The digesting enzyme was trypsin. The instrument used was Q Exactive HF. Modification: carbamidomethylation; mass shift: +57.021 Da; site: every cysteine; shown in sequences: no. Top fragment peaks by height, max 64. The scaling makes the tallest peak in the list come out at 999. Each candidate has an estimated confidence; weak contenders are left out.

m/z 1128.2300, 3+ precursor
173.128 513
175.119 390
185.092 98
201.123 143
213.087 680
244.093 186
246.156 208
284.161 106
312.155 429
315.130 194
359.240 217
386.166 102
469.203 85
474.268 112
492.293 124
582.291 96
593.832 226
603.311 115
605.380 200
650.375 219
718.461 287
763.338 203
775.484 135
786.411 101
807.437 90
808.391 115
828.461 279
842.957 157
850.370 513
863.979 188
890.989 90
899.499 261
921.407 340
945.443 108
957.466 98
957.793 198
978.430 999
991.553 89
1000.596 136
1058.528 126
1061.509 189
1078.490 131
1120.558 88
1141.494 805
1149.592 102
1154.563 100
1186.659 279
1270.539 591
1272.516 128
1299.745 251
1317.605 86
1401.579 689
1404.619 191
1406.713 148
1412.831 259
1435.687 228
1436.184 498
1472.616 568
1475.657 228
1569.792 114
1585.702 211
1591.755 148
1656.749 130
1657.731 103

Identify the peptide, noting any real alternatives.
  LLGAHIIGPGAGELINEAALAMEYGASCEDIAR (0.99)

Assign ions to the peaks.
175.119 is y1 | 246.156 is y2 | 359.240 is y3 | 474.268 is y4 | 603.311 is y5 | 763.338 is y6 | 850.370 is y7 | 921.407 is y8 | 978.430 is y9 | 1141.494 is y10 | 1270.539 is y11 | 1401.579 is y12 | 1472.616 is y13 | 1585.702 is y14 | 1656.749 is y15 | 492.293 is b5 | 605.380 is b6 | 718.461 is b7 | 775.484 is b8 | 1000.596 is b11 | 1186.659 is b13 | 593.832 is b13^2 | 1299.745 is b14 | 650.375 is b14^2 | 1412.831 is b15 | 828.461 is b17^2 | 863.979 is b18^2 | 899.499 is b19^2 | 991.553 is b21^2 | 890.989 is b19-NH3^2 | 244.093 is internal NE | 315.130 is internal NEA | 386.166 is internal NEAA

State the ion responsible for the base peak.
That's y9 at m/z 978.430, in other words the last 9 residues (GASCEDIAR), charge 1+.

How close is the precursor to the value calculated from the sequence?
Computed m/z 1128.2305, giving -0.5 ppm error.